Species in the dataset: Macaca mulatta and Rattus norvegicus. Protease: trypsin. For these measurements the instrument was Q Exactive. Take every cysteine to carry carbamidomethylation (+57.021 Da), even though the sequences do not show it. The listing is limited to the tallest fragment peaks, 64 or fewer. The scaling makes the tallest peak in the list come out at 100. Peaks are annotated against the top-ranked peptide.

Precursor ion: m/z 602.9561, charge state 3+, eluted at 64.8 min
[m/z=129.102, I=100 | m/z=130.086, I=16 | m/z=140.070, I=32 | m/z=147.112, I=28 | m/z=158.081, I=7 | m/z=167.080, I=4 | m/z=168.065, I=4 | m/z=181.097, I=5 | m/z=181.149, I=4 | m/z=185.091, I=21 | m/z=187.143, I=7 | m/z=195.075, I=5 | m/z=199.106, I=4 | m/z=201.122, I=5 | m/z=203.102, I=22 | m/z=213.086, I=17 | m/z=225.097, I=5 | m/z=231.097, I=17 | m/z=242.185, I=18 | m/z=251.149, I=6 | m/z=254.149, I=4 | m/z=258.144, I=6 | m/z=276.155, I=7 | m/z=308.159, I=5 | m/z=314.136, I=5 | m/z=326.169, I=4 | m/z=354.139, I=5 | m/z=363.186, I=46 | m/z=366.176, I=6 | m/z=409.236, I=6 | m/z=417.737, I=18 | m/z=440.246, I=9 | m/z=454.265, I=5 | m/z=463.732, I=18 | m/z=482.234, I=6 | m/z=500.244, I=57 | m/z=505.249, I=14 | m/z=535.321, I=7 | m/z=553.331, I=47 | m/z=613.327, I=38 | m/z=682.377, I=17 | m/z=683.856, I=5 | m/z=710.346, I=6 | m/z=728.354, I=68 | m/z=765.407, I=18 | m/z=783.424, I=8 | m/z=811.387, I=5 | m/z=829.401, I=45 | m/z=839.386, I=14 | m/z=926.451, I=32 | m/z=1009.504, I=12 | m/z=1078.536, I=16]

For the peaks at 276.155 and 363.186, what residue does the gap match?
A residue mass of 87.032, that of serine (S), matches the observed gap of 87.031.

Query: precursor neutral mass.
Multiplying (m/z − 1.00728) by 3 gives a neutral mass of 1805.846 Da.

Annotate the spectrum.
147.11  y1+ +K
276.16  y2+ +E
363.19  y3+ +S
500.24  y4+ +H
613.33  y5+ +I
728.35  y6+ +D
829.40  y7+ +T
926.45  y8+ +P
463.73  y8++
231.10  b2+ +ET
129.10  y1-H2O+
130.09  y1-NH3+
258.14  y2-H2O+
482.23  y4-H2O+
710.35  y6-H2O+
811.39  y7-H2O+
505.25  y9-H3PO4++
213.09  b2-H2O+
326.17  b3-H2O+
454.27  b4-H2O+
553.33  b5-H2O+
682.38  b6-H2O+
783.42  b7-H3PO4+
203.10  a2+
181.10  internal PT-H2O
199.11  internal PT
225.10  internal HS
242.19  internal IK
251.15  internal IH
314.14  internal PTD
354.14  internal HSE
366.18  internal DIH

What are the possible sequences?
1) ETIKVET[Phospho]PTDIHSEK | 0.99

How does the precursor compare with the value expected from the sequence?
The computed m/z is 602.9556; the error is therefore +0.9 ppm.

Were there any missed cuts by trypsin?
The peptide has 1, after K4.